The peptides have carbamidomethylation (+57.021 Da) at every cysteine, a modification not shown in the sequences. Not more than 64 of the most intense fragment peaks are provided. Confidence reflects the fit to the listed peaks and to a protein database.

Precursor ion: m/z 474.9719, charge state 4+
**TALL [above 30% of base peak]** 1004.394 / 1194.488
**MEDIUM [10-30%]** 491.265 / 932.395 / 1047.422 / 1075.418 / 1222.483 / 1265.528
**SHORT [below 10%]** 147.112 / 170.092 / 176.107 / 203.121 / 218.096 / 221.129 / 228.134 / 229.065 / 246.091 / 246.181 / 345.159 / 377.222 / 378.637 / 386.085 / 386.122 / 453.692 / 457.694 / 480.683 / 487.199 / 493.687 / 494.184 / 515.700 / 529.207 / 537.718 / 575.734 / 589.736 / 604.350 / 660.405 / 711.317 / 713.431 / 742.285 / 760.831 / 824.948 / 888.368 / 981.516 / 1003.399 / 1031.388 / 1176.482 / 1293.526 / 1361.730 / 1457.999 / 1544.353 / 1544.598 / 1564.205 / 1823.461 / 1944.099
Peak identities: 147.112 y1+, 218.096 internal NM-CO, 221.129 a2+, 228.134 internal NL, 246.091 internal NM, 246.181 y2+, 345.159 b3-H2O+, 377.222 y3+, 491.265 y4+, 604.350 y5+, 711.317 y12++, 1047.422 a9+, 1075.418 b9+, 1194.488 a10+, 1222.483 b10+, 1265.528 a11+, 1293.526 b11+
Plausible peptides:
- FTNLNNFDAFAINMVK with a calcium ion in place of two protons (+37.947 Da) (unlocalised): 90%
Observed mass: 1895.858 Da

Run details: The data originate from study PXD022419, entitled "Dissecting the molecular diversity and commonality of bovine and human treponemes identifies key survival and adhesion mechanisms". Experimental condition: organism: Treponema phagedenis; material: cell pellet. The peptides result from digestion with trypsin. Acquisition was done on Q Exactive.